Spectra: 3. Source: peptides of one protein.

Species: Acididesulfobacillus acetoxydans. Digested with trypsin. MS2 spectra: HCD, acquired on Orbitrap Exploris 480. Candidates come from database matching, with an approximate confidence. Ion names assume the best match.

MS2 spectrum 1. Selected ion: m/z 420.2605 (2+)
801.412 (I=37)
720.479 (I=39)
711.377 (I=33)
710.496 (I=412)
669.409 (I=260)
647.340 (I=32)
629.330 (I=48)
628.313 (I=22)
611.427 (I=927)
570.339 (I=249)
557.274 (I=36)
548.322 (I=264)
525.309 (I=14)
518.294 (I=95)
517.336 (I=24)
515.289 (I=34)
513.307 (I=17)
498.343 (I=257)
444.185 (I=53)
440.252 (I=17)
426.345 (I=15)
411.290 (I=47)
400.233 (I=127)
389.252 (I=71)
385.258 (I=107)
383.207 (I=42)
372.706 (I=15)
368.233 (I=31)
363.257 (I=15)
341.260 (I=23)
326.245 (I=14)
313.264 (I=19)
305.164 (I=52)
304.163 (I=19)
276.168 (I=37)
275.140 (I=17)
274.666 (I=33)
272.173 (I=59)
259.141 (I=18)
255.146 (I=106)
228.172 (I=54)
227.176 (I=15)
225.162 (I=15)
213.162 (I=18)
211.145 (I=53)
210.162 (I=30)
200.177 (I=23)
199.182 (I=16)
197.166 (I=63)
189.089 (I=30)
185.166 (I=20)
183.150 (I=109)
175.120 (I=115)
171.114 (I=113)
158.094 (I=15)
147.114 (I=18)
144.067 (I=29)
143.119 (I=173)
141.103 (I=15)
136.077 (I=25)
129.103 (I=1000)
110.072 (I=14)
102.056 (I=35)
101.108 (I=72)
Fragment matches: 175.120 (y1), 400.233 (y3), 570.339 (y5), 669.409 (y6), 171.114 (b2), 158.094 (y1-NH3), 383.207 (y3-NH3), 143.119 (a2)
Proposed peptides:
1. AVVGLPQR 0.90
2. AVVGLQPR 0.05
These differ by one swap of neighbours.
Probably mixed in: KVLILPR/2 at m/z 419.80, with 228.172 (b2), 272.173 (y2), 385.258 (y3), 498.343 (y4), 611.427 (y5), 710.496 (y6)

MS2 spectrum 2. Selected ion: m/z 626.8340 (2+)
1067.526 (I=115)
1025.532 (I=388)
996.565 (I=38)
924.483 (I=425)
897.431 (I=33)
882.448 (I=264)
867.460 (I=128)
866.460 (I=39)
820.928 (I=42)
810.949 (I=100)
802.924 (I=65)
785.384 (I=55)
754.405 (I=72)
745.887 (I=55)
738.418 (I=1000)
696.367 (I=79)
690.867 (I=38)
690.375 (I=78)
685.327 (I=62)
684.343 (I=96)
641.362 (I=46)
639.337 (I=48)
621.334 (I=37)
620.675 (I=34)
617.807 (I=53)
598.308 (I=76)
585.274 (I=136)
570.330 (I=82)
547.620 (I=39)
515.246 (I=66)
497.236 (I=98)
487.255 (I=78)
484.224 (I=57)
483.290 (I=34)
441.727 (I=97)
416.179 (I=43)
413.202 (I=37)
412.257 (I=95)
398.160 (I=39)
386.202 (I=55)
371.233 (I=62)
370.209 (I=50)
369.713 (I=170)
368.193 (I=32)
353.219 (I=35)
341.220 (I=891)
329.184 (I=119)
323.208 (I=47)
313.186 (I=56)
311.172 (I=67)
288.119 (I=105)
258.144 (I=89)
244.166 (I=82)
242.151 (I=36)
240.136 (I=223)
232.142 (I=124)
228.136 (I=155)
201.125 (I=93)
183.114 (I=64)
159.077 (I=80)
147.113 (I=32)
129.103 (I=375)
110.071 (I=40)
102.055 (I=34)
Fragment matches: 147.113 (y1), 244.166 (y2), 341.220 (y3), 412.257 (y4), 483.290 (y5), 570.330 (y6), 641.362 (y7), 738.418 (y8), 369.713 (y8++), 867.460 (y9), 924.483 (y10), 1025.532 (y11), 228.136 (b3), 329.184 (b4), 386.202 (b5), 515.246 (b6), 129.103 (y1-H2O), 323.208 (y3-H2O), 311.172 (b4-H2O), 368.193 (b5-H2O), 497.236 (b6-H2O), 487.255 (a6), 159.077 (internal TG), 183.114 (internal VT-H2O), 201.125 (internal VT), 240.136 (internal AAP), 288.119 (internal TGE), 102.055 (imm E)
Proposed peptides:
1. AGVTGEPASAAPPK 0.99
Probably mixed in: EKLQALKGQPTVTHDGR/3 at m/z 626.68, with 232.142 (y2), 258.144 (b2), 371.233 (b3), 585.274 (y5), 684.343 (y6), 882.448 (y8), 1067.526 (y10)

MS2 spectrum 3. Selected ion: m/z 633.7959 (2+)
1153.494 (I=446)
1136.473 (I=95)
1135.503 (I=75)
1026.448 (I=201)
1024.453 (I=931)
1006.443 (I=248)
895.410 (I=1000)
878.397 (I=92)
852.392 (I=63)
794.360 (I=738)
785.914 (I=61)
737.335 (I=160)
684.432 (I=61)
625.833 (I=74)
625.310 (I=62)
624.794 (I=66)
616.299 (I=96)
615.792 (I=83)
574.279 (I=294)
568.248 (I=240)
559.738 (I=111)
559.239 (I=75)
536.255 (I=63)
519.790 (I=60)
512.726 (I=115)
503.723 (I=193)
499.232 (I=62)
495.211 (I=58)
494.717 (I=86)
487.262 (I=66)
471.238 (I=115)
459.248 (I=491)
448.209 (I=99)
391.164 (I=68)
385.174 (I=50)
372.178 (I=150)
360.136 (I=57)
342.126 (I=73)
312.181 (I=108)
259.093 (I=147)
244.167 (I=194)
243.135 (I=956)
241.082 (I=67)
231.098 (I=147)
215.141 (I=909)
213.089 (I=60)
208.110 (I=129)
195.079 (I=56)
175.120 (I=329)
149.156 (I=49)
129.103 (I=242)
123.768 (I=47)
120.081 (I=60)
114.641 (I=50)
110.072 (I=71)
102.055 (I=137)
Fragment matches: 175.120 (y1), 312.181 (y2), 459.248 (y3), 574.279 (y4), 737.335 (y5), 794.360 (y6), 895.410 (y7), 448.209 (y7++), 1024.453 (y8), 512.726 (y8++), 1153.494 (y9), 243.135 (b2), 372.178 (b3), 1006.443 (y8-H2O), 503.723 (y8-H2O++), 1136.473 (y9-NH3), 568.248 (y9-H2O++), 215.141 (a2), 624.794 (precursor-H2O++), 213.089 (internal ET-H2O), 231.098 (internal ET), 241.082 (internal EE-H2O), 259.093 (internal EE), 102.055 (imm E), 110.072 (imm H), 120.081 (imm F)
Proposed peptides:
1. IEETGYDFHR 0.99

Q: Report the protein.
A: Ribonucleoside-diphosphate reductase (DEACI_0682, A0A8S0VVS0).

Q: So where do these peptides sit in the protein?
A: AVVGLPQR (435-442), IEETGYDFHR (485-494), AGVTGEPASAAPPK (969-982).

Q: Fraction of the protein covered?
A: The peptides cover 32 of the 1198 residues, i.e. 3%.